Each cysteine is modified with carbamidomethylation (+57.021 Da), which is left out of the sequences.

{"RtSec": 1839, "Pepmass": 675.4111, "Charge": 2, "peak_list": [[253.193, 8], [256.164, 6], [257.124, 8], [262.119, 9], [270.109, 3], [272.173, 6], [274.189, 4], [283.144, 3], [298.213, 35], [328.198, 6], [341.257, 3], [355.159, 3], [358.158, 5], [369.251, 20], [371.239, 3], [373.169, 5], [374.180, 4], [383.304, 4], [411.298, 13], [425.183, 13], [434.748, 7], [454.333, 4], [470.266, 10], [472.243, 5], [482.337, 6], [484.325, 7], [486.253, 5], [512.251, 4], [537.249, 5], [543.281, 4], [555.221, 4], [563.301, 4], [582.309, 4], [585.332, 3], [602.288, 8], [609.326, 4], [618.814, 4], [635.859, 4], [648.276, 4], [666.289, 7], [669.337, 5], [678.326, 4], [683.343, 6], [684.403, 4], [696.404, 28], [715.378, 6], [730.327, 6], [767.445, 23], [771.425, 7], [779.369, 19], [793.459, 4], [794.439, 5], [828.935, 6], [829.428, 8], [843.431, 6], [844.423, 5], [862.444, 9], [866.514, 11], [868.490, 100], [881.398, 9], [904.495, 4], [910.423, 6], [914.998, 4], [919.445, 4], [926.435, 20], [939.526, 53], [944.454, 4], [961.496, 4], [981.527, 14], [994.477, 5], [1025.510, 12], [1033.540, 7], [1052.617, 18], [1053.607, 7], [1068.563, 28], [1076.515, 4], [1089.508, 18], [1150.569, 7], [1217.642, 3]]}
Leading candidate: ALLIAPSPELVAR [probable]
Molecular formula: C62H108N16O17 | Monoisotopic mass: 1348.8078 Da | Error: -0.1 ppm | Matched intensity: 34% | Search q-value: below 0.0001
Peaks accounted for:
- y6+, 684.403
- y8+ +PS, 868.490
- y8++, 434.748
- y9+ +A, 939.526
- y9++, 470.266
- y10+ +I, 1052.617
- b3+ +ALL, 298.213
- b4+ +I, 411.298
- b5+ +A, 482.337
- y3-NH3+, 328.198
- a4+, 383.304
Apparently also in the isolation window: LGISDVAPDLVPR/2 at m/z 676.38, with y2+ 272.173, y3+ 371.239, y4+ 484.325, b5+ 486.253, y6+ 696.404, y7+ 767.445, y8+ 866.514, b10+ 981.527, y10+ 1068.563

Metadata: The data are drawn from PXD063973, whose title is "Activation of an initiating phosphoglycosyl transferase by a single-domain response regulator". Organism(s): Myxococcus xanthus DK 1622. Conditions of this sample: strain: DK1622 background; material: cells. Digestion: trypsin. Instrument used: Orbitrap Exploris 480. Fragmentation used: HCD.